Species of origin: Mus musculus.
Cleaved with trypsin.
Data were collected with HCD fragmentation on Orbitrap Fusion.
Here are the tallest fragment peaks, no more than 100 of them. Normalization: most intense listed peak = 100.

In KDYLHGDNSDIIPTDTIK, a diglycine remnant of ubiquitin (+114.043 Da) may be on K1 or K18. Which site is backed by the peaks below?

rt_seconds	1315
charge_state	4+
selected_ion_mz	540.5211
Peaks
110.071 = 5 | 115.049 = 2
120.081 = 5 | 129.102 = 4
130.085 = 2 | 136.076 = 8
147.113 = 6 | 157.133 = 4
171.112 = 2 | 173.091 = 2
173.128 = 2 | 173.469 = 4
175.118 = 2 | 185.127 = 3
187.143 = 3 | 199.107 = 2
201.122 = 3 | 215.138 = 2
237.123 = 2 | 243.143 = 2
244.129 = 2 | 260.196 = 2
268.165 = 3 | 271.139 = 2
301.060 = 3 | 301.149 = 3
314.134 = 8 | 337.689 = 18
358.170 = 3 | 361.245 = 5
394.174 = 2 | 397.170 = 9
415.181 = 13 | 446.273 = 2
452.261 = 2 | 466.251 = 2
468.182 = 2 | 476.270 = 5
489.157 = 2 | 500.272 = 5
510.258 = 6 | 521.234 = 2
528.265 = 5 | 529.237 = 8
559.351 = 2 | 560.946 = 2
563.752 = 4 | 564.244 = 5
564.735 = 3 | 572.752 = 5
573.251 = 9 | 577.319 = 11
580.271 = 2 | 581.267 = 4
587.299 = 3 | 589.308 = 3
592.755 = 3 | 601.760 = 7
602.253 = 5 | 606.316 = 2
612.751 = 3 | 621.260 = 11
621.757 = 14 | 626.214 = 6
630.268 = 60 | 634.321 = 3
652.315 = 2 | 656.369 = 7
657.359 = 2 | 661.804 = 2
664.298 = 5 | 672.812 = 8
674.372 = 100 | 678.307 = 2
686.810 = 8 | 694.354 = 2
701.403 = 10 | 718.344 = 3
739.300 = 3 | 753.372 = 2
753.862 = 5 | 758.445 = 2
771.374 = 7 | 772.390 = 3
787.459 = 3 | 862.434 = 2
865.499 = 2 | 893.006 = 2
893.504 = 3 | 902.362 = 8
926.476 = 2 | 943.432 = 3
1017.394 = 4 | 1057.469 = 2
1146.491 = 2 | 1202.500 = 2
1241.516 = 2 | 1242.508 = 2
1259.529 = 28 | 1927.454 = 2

The peptide is K[GG]DYLHGDNSDIIPTDTIK, with the modification on K1. Agreement with b10^2 at 630.268, y6 at 674.372 and b10 at 1259.529 is found for K1 but not for K18.

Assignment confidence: 99%
Fragment assignments: Imm-H at 110.071, y1-H2O at 129.102, y1-NH3 at 130.085, Imm-Y at 136.076, y1 at 147.113, internal PT-CO at 171.112, internal TI-CO at 187.143, internal PT at 199.107, internal TI at 215.138, y2 at 260.196, internal PTD at 314.134, y6^2 at 337.689, b2 at 358.170, y3 at 361.245, internal PTDT at 415.181, y4 at 476.270, b3 at 521.234, internal PTDTI at 528.265, b8^2 at 529.237, b9-H2O^2 at 563.752, b9-NH3^2 at 564.244, b9^2 at 572.752, y5 at 577.319, b10-H2O^2 at 621.260, b10-NH3^2 at 621.757, b10^2 at 630.268, b4 at 634.321, y6-H2O at 656.369, y6 at 674.372, b11^2 at 686.810, b5-H2O at 753.372, b5 at 771.374, y7 at 787.459, b7 at 943.432, b8 at 1057.469, b10-H2O at 1241.516, b10-NH3 at 1242.508, b10 at 1259.529